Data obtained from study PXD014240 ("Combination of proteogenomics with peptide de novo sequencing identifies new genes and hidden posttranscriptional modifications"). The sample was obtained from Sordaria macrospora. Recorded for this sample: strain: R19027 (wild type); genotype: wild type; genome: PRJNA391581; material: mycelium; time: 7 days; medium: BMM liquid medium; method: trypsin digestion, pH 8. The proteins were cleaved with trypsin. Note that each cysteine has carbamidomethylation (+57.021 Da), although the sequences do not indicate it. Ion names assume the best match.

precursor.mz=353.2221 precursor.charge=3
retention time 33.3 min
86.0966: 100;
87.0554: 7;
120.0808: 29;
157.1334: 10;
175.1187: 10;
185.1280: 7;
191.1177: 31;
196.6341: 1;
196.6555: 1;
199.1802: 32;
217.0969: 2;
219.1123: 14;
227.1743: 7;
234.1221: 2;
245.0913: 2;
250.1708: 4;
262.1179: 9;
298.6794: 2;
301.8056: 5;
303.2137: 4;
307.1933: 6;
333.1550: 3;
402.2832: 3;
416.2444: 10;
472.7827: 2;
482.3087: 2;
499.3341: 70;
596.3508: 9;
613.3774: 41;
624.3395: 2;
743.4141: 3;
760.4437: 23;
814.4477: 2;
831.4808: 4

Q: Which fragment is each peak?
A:
175.1187,y1
303.2137,y2
402.2832,y3
499.3341,y4
250.1708,y4²⁺
613.3774,y5
307.1933,y5²⁺
760.4437,y6
831.4808,y7
416.2444,y7²⁺
472.7827,y8²⁺
227.1743,b2
482.3087,y4-NH3
596.3508,y5-NH3
298.6794,y5-NH3²⁺
743.4141,y6-NH3
814.4477,y7-NH3
199.1802,a2
157.1334,int(LA-CO)
185.1280,int(LA)
191.1177,int(AF-CO)
219.1123,int(AF)
234.1221,int(FN-CO)
262.1179,int(FN)
333.1550,int(AFN)
86.0966,immonium L/I
87.0554,immonium N
120.0808,immonium F

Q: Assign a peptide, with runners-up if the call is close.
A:
#1 LLAFNPVKR	99%